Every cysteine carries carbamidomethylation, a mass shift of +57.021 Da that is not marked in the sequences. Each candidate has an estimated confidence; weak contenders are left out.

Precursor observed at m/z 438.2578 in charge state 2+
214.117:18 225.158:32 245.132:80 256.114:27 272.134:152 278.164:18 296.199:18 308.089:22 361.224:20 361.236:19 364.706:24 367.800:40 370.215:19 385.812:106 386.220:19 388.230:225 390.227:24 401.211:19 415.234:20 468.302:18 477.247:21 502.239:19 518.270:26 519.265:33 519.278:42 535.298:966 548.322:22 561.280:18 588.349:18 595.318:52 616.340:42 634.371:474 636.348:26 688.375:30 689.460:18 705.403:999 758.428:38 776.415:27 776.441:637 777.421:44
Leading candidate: VAAVFVNR
Posterior probability: 99%
Lower-ranked matches: none
Chemical formula: C40H66N12O10
Calculated mass: 874.5025 Da
Precursor mass error: -1.6 ppm
Cleavages seen: 5 of 7
Protein: Endolytic murein transglycosylase (mltG, A0A0H3C7B6)
Location: 239-246
Protein's organism: Caulobacter vibrioides
Neutral mass: 874.501 Da
Annotation: 214.117 is VN internal, 272.134 is y2-NH3, 388.230 is y3, 518.270 is y4-NH3, 535.298 is y4, 634.371 is y5, 688.375 is y6-NH3, 705.403 is y6, 776.441 is y7

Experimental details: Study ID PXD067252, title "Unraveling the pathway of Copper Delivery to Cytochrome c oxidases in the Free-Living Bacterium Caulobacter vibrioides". Organism: Caulobacter vibrioides NA1000. Proteins were proteolysed with trypsin. Mass spectrometer: timsTOF Pro.